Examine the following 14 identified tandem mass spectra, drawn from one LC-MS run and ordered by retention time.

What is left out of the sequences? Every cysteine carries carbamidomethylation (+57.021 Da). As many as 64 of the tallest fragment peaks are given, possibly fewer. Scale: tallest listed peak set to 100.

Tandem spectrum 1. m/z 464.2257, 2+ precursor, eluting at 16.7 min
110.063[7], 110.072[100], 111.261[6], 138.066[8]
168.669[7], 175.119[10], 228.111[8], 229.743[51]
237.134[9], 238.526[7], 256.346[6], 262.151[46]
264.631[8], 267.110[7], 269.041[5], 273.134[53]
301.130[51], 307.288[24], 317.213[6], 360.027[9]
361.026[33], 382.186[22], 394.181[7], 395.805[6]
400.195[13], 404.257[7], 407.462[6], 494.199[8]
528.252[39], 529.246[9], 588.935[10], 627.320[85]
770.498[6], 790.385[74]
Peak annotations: 175.119 = y1; 262.151 = y2; 528.252 = y4; 264.631 = y4(2+); 627.320 = y5; 790.385 = y6; 301.130 = b2; 400.195 = b3; 382.186 = b3-H2O; 273.134 = a2; 237.134 = internal-VH; 267.110 = internal-HE; 110.072 = imm(H)
Top candidate: HYVHESR, fairly high, 95%
Monoisotopic mass: 926.4359 Da | Intensity explained: 69%

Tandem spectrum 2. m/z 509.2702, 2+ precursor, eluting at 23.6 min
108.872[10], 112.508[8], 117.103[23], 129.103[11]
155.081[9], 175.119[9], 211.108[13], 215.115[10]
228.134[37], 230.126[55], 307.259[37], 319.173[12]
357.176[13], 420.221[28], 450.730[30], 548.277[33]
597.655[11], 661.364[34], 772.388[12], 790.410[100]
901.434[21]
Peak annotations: 175.119 = y1; 319.173 = y3; 420.221 = y4; 548.277 = y5; 661.364 = y6; 790.410 = y7; 228.134 = b2; 357.176 = b3; 215.115 = y2-NH3; 772.388 = y7-H2O; 901.434 = y8-NH3; 450.730 = y8-H2O(2+); 211.108 = b2-NH3
Top candidate: VQELQTSGR, high, 99%
Monoisotopic mass: 1016.5251 Da | Intensity explained: 68%

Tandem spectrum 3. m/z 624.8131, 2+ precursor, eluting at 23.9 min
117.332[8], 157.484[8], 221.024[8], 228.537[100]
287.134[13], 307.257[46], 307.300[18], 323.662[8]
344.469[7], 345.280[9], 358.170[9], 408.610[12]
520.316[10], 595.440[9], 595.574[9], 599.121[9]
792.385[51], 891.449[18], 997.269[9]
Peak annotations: 792.385 = y8; 891.449 = y9; 287.134 = b3; 358.170 = b4
Top candidate: ATNAVGTASTEAR, fairly high, 90%
Monoisotopic mass: 1247.6106 Da | Intensity explained: 25%

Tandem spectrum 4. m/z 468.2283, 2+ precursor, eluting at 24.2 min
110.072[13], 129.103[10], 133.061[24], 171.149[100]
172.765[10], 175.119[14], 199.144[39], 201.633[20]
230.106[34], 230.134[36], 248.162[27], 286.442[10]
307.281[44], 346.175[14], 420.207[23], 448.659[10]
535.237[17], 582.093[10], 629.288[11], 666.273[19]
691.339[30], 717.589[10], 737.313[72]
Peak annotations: 248.162 = y2; 420.207 = y4; 535.237 = y5; 666.273 = y6; 737.313 = y7; 199.144 = b2; 129.103 = y1-H2O; 171.149 = a2
Top candidate: VVAMDGDTK, high, 99%
Monoisotopic mass: 934.4430 Da | Intensity explained: 51%

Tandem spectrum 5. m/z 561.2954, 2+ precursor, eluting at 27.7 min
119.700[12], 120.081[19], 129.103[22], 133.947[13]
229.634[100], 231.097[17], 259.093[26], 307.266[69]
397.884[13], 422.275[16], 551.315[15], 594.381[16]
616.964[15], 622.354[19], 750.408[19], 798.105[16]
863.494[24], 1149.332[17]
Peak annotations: 422.275 = y3; 551.315 = y4; 622.354 = y5; 750.408 = y6; 863.494 = y7; 259.093 = b2; 129.103 = y1-H2O; 231.097 = a2; 120.081 = imm(F)
Top candidate: EEIQAEFKK, high, 99%
Monoisotopic mass: 1120.5764 Da | Intensity explained: 40%

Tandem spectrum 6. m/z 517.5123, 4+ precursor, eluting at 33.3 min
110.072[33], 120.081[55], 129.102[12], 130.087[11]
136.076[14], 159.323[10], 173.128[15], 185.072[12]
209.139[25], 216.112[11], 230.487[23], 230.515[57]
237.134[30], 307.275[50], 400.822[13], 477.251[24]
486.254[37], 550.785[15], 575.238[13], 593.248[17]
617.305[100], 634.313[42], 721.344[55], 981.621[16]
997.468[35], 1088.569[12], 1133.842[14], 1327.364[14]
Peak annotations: 634.313 = y5; 721.344 = y6; 237.134 = b2; 486.254 = b8(2+); 617.305 = b10(2+); 129.102 = y1-H2O; 130.087 = y1-NH3; 477.251 = b8-H2O(2+); 550.785 = b9-H2O(2+); 209.139 = a2; 110.072 = imm(H); 120.081 = imm(F); 136.076 = imm(Y)
Top candidate: HVNRYVTTFDLSTDRDK, fairly high, 90%
Monoisotopic mass: 2066.0181 Da | Intensity explained: 59%

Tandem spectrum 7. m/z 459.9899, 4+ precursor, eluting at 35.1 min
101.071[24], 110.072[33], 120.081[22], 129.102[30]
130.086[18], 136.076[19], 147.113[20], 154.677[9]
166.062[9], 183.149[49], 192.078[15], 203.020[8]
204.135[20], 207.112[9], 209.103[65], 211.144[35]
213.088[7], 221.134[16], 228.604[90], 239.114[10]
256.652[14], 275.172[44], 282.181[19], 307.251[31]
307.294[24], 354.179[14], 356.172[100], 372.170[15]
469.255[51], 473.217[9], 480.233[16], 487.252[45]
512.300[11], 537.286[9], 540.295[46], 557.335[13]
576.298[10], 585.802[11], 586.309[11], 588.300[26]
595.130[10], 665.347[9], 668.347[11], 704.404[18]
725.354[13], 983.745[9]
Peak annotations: 147.113 = y1; 204.135 = y2; 275.172 = y3; 487.252 = y5; 588.300 = y6; 725.354 = y7; 480.233 = y9(2+); 209.103 = b2; 356.172 = b3; 469.255 = b4; 540.295 = b5; 668.347 = b6; 129.102 = y1-H2O; 130.086 = y1-NH3; 354.179 = y7-H2O(2+); 576.298 = y11-H2O(2+); 512.300 = a5; 183.149 = internal-PL-CO; 211.144 = internal-PL; 213.088 = internal-PD; 239.114 = internal-HT; 282.181 = internal-PLA; 372.170 = internal-AYH; 473.217 = internal-AYHT; 101.071 = imm(Q); 110.072 = imm(H); 120.081 = imm(F); 136.076 = imm(Y)
Top candidate: AHFIAQPLAYHTPDAGK, high, 99%
Monoisotopic mass: 1835.9319 Da | Intensity explained: 71%

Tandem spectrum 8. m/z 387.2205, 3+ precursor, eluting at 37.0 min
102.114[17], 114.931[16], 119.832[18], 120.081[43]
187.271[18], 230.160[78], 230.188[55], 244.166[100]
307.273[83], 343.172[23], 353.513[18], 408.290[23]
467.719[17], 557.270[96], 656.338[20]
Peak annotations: 244.166 = y2; 343.172 = b3; 557.270 = b5; 656.338 = b6; 120.081 = imm(F)
Top candidate: GREVDVFLPK, fairly high, 90%
Monoisotopic mass: 1158.6397 Da | Intensity explained: 45%

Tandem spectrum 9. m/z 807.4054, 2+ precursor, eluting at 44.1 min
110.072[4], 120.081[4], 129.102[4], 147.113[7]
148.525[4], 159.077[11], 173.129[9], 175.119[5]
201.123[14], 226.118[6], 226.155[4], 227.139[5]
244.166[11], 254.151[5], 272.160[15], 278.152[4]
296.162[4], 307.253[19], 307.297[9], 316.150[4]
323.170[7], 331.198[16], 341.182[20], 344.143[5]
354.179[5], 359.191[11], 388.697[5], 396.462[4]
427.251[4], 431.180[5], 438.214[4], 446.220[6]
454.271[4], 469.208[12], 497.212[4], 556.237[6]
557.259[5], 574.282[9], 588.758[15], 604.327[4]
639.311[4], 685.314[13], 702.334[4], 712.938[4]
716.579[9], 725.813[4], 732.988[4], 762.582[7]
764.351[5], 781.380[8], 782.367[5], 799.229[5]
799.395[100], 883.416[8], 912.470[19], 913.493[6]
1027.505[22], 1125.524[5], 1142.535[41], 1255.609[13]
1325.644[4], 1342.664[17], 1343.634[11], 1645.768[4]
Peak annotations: 147.113 = y1; 244.166 = y2; 331.198 = y3; 446.220 = y4; 574.282 = y5; 799.395 = y7; 1027.505 = y9; 1142.535 = y10; 1255.609 = y11; 1342.664 = y12; 159.077 = b2; 272.160 = b3; 359.191 = b4; 702.334 = b7; 912.470 = b9; 129.102 = y1-H2O; 226.155 = y2-H2O; 227.139 = y2-NH3; 557.259 = y5-NH3; 685.314 = y6-NH3; 781.380 = y7-H2O; 782.367 = y7-NH3; 254.151 = b3-H2O; 341.182 = b4-H2O; 454.271 = b5-H2O; 173.129 = internal-LS-CO; 201.123 = internal-LS; 226.118 = internal-PQ; 316.150 = internal-SLD; 344.143 = internal-LDD; 354.179 = internal-PQQ; 431.180 = internal-SLDD; 469.208 = internal-PQQD; 556.237 = internal-PQQDS
Top candidate: TGLSLDDLPQQDSPK, high, 99%
Monoisotopic mass: 1612.7944 Da | Intensity explained: 71%

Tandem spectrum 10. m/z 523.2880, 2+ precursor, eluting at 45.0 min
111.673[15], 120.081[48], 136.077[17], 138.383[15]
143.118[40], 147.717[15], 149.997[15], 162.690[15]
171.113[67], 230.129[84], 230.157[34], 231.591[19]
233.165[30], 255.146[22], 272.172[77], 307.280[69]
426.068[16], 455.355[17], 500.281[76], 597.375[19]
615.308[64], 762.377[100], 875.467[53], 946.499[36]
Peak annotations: 272.172 = y2; 500.281 = y4; 615.308 = y5; 762.377 = y6; 875.467 = y7; 946.499 = y8; 171.113 = b2; 255.146 = y2-NH3; 143.118 = a2; 120.081 = imm(F)
Top candidate: VALFDVEPR, high, 99%
Monoisotopic mass: 1044.5604 Da | Intensity explained: 61%

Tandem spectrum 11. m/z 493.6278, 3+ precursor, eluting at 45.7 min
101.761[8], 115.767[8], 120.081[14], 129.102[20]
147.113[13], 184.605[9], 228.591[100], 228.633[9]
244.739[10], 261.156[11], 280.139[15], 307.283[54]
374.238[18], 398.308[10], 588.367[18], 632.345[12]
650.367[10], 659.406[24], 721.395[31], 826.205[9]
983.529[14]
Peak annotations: 147.113 = y1; 261.156 = y2; 374.238 = y3; 588.367 = y5; 659.406 = y6; 280.139 = b3; 650.367 = b7; 721.395 = b8; 129.102 = y1-H2O; 632.345 = b7-H2O
Top candidate: AAHLVSAAVATILNK, high, 99%
Monoisotopic mass: 1477.8617 Da | Intensity explained: 41%

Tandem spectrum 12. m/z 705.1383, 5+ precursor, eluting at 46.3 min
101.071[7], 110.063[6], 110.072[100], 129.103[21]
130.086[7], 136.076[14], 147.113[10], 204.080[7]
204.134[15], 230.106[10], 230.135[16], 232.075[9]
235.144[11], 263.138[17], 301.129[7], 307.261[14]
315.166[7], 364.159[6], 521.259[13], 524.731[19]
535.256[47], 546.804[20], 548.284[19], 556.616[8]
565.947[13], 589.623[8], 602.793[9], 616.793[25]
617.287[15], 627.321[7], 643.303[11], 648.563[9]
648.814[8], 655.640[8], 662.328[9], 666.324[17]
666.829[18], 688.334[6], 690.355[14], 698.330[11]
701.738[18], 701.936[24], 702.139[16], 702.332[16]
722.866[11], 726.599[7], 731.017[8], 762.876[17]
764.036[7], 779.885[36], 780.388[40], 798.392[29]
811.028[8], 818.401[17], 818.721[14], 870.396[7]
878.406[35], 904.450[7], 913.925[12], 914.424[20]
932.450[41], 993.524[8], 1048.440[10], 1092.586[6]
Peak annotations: 147.113 = y1; 204.134 = y2; 690.355 = y6; 993.524 = y8; 1092.586 = y9; 546.804 = y9(2+); 762.876 = y13(2+); 798.392 = y14(2+); 878.406 = y15(2+); 913.925 = y16(2+); 731.017 = y19(3+); 764.036 = y20(3+); 818.401 = y21(3+); 548.284 = b4; 932.450 = b8; 535.256 = b9(2+); 616.793 = b10(2+); 666.324 = b11(2+); 722.866 = b12(2+); 779.885 = b13(2+); 565.947 = b14(3+); 589.623 = b15(3+); 129.103 = y1-H2O; 130.086 = y1-NH3; 315.166 = y3-NH3; 688.334 = b6-H2O; 914.424 = b8-H2O; 904.450 = a8; 701.738 = p-NH3(5+); 204.080 = internal-AC-CO; 232.075 = internal-AC; 235.144 = internal-YV-CO; 263.138 = internal-YV; 301.129 = internal-HY; 364.159 = internal-PEH; 101.071 = imm(Q); 110.072 = imm(H); 136.076 = imm(Y); 666.829 = b11(2+)+i; 701.936 = p-NH3(5+)+i; 702.139 = p-NH3(5+)+2i; 780.388 = b13(2+)+i
Top candidate: YRLDGTPEHYVINHACATSEDVFRPFNQGK, high, 99%
Monoisotopic mass: 3520.6582 Da | Intensity explained: 77%

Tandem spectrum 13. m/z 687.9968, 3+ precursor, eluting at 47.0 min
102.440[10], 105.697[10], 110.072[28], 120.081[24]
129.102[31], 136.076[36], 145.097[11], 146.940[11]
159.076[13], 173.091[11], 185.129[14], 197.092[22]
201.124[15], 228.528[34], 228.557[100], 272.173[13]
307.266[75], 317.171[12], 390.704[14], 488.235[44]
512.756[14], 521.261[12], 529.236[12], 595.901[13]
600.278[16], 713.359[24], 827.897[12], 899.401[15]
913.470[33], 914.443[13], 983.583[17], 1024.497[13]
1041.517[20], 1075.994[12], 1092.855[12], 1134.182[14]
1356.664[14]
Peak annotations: 600.278 = y5; 713.359 = y6; 913.470 = y8; 1041.517 = y9; 521.261 = y9(2+); 1356.664 = y12; 173.091 = b2; 129.102 = y1-H2O; 1024.497 = y9-NH3; 512.756 = y9-NH3(2+); 145.097 = a2; 110.072 = imm(H)
Top candidate: ATM(ox)SAEVSDLQSLLDHSNK, fairly high, 90%
Monoisotopic mass: 2060.9684 Da | Intensity explained: 29%

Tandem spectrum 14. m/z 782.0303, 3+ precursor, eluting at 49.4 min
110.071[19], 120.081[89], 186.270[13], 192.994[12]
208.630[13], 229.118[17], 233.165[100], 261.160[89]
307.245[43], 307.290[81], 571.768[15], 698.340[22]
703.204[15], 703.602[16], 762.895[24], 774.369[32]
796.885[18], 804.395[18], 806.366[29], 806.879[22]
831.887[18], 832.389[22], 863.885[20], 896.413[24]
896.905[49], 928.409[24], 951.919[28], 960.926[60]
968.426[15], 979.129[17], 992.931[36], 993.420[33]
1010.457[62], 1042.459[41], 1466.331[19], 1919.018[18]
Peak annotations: 698.340 = y11(2+); 806.366 = y13(2+); 863.885 = y14(2+); 928.409 = y15(2+); 992.931 = y16(2+); 1042.459 = y17(2+); 261.160 = b2; 774.369 = y13-CH4SO(2+); 831.887 = y14-CH4SO(2+); 896.413 = y15-CH4SO(2+); 960.926 = y16-CH4SO(2+); 233.165 = a2; 120.081 = imm(F); 832.389 = y14-CH4SO(2+)+i
Top candidate: FLVEEDSEAM(ox)QEELREAFR, fairly high, 90%
Monoisotopic mass: 2343.0689 Da | Intensity explained: 52%

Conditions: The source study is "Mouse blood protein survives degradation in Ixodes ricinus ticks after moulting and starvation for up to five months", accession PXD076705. The sample under study is from Ixodes ricinus. Recorded for this sample: material: whole tick protein extract (pooled ticks). The enzyme used for digestion was trypsin. Mass spectrometer: Q Exactive HF. Fragmentation method: HCD.